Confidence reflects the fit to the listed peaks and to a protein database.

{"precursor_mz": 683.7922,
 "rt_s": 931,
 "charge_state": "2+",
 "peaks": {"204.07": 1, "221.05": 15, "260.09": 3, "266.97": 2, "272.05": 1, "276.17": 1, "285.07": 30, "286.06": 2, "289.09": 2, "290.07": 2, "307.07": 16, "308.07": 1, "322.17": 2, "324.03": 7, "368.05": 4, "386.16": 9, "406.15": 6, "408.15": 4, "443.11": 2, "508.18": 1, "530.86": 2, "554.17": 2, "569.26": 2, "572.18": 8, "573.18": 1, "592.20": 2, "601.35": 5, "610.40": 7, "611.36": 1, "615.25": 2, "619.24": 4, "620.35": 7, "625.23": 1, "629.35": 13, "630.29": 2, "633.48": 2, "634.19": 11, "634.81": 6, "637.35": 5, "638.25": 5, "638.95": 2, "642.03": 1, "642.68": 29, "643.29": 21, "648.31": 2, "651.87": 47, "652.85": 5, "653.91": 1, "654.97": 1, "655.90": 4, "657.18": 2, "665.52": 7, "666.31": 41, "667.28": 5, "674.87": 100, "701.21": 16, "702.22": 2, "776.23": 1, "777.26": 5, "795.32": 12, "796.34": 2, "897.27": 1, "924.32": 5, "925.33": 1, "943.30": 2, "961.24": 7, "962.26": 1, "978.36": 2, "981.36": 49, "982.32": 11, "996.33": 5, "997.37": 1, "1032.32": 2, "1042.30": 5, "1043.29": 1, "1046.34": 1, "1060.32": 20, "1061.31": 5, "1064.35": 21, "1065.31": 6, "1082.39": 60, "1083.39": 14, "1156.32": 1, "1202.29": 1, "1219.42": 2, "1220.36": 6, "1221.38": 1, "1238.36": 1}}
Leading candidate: M[Oxidation]HTGEEPYVC[Carbamidomethyl]K
ID confidence: firm, 99%
Lower-ranked matches: nothing close
PTMs: oxidation on M1 and carbamidomethylation on C10 | Theoretical neutral mass: 1365.5693 Da | Bond coverage: 9 of 10 | Neutral mass: 1365.570 Da | Order not shown by the fragments: P7-Y8
Fragment matches: [(285.07, "b2"), (307.07, "y2"), (368.05, "b3-H2O"), (386.16, "b3"), (406.15, "y3"), (554.17, "b5-H2O"), (572.18, "b5"), (573.18, "b5 M+1"), (610.40, "y10(2+)"), (666.31, "y5"), (667.28, "y5 M+1"), (674.87, "precursor-H2O(2+)"), (701.21, "b6"), (702.22, "b6 M+1"), (777.26, "y6-H2O"), (795.32, "y6"), (796.34, "y6 M+1"), (924.32, "y7"), (925.33, "y7 M+1"), (961.24, "b8"), (962.26, "b8 M+1"), (981.36, "y8"), (982.32, "y8 M+1"), (1042.30, "b9-H2O"), (1043.29, "b9-H2O M+1"), (1060.32, "b9"), (1061.31, "b9 M+1"), (1064.35, "y9-H2O"), (1065.31, "y9-H2O M+1"), (1082.39, "y9"), (1083.39, "y9 M+1"), (1220.36, "b10"), (1221.38, "b10 M+1")]

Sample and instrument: Recorded for this sample: run type: standard; material: synthetic tryptic peptide pool. Instrument: Orbitrap Fusion ETD, CID. Fragments were measured at unit resolution, so match them within 0.5 m/z. Material: synthetic peptides.